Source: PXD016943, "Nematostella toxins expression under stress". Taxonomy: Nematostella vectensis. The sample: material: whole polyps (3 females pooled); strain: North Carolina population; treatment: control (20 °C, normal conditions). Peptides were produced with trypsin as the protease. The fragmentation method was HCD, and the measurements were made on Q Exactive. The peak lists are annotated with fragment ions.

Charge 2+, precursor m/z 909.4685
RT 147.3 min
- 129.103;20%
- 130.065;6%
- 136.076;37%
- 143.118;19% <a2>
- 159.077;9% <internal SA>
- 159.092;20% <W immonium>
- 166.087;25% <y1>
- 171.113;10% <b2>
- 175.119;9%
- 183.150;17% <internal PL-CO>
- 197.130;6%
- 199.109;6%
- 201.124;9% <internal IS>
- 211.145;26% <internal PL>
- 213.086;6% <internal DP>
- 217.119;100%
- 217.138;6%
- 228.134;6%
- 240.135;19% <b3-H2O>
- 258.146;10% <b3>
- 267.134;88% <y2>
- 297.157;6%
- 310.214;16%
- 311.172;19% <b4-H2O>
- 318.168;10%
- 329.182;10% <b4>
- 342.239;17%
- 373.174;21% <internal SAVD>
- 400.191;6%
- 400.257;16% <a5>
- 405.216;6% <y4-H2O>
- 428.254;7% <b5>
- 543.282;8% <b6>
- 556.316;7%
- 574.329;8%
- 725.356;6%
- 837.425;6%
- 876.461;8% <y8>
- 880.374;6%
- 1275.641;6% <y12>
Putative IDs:
* GISAVDPSQSPLGWGVTF [high]
Modified residues: none
Calculated monoisotopic mass: 1816.8996 Da
Precursor error: +12.6 ppm
Backbone bonds with an ion: 8 of 17
Stretches of unproven order: G1-I2, P7-S10, P11-V16